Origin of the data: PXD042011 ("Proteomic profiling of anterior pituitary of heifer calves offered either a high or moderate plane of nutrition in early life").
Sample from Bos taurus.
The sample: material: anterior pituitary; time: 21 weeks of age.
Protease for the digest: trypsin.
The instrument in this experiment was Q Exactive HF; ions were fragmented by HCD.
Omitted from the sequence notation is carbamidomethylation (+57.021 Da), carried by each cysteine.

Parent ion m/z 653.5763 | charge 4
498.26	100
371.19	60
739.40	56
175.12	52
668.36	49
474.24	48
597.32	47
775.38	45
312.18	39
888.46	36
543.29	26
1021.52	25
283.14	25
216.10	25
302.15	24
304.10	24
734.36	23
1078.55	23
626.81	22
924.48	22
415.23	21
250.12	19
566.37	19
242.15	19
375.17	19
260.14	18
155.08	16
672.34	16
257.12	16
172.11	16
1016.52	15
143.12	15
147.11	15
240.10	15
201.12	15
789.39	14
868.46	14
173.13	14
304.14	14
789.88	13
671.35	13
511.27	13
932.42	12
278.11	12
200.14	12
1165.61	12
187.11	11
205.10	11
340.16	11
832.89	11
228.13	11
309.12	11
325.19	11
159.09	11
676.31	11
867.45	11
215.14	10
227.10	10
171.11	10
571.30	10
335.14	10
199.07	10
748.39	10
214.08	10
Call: MKDVPGFLQQSQSSGPGQAAVWHR
Conf.: 0.99
Chemical formula: C114H175N35O34S
Theoretical neutral mass: 2610.2761 Da
Intensity explained: 69%
Backbone bonds with an ion: 19 of 23
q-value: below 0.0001
Source protein: 26S proteasome non-ATPase regulatory subunit 13 (PSMD13, Q5E964)
Order not fixed by the main ion series: M1-K2, G6-F7, S11-Q12
Fragment ions:
498.26	100 = y3
371.19	60 = ?
739.40	56 = y6
175.12	52 = y1
668.36	49 = y5
474.24	48 = b4
597.32	47 = y4
775.38	45 = b7
312.18	39 = y2
888.46	36 = b8
543.29	26 = a5
1021.52	25 = y9
283.14	25 = int(PGQ)
216.10	25 = int(QS)
302.15	24 = int(PGF)
304.10	24 = ?
734.36	23 = y14²⁺
1078.55	23 = y10
626.81	22 = y12²⁺
924.48	22 = y8
415.23	21 = int(PGFL)
250.12	19 = ?
566.37	19 = ?
242.15	19 = int(LQ)
375.17	19 = b3
260.14	18 = b2
155.08	16 = int(PG)
672.34	16 = ?
257.12	16 = int(QQ)
172.11	16 = ?
1016.52	15 = b9
143.12	15 = int(AV-CO)
147.11	15 = ?
240.10	15 = ?
201.12	15 = ?
789.39	14 = y15-H2O²⁺
868.46	14 = ?
173.13	14 = ?
304.14	14 = ?
789.88	13 = y15-NH3²⁺
671.35	13 = b12-H2O²⁺
511.27	13 = y9²⁺
932.42	12 = ?
278.11	12 = ?
200.14	12 = ?
1165.61	12 = ?
187.11	11 = ?
205.10	11 = int(GF)
340.16	11 = int(GPGQ)
832.89	11 = ?
228.13	11 = ?
309.12	11 = ?
325.19	11 = ?
159.09	11 = immonium W
676.31	11 = ?
867.45	11 = y7
215.14	10 = ?
227.10	10 = ?
171.11	10 = int(AV)
571.30	10 = b5
335.14	10 = ?
199.07	10 = ?
748.39	10 = ?
214.08	10 = ?